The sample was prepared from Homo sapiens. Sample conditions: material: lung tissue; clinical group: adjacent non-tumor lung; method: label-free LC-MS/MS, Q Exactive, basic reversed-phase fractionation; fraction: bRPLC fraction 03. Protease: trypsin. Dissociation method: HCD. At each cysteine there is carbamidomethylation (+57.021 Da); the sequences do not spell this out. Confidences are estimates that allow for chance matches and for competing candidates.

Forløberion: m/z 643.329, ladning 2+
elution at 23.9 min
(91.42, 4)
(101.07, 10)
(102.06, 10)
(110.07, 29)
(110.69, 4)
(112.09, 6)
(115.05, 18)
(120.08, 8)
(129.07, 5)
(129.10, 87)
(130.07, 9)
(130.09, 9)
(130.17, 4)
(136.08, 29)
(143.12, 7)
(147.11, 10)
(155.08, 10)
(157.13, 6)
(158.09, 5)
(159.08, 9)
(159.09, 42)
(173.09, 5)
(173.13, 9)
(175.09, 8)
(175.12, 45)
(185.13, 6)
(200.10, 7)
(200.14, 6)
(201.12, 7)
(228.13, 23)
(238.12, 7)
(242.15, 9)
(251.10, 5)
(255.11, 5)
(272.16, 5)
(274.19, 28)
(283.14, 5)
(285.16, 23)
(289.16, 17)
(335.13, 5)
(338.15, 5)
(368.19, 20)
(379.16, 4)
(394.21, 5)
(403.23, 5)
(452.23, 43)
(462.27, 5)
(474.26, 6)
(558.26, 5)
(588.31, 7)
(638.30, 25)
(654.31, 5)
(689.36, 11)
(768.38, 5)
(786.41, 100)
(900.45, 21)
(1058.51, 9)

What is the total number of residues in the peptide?
The peptide is 12 residues long.

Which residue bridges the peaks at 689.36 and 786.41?
Gap: 97.05 | Match: proline (P) | Residue mass: 97.05

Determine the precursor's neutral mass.
1284.643 Da, from (m/z − 1.00728) × 2.

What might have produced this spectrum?
(carb)-ALGTNPTNAEVR
Reliability: secure
Other contenders: none in contention

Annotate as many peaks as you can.
175.12 y1
274.19 y2
403.23 y3
474.26 y4
588.31 y5
689.36 y6
786.41 y7
900.45 y8
1058.51 y10
115.05 b1
228.13 b2
285.16 b3
158.09 y1-NH3
368.19 b4-H2O
200.14 a2
272.16 int. LGT
102.06 imm. E
112.09 imm. R-NH3

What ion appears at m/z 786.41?
m/z 786.41, ion y7, the last 7 residues (PTNAEVR), charge 1+.

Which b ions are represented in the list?
b1, b2 and b3.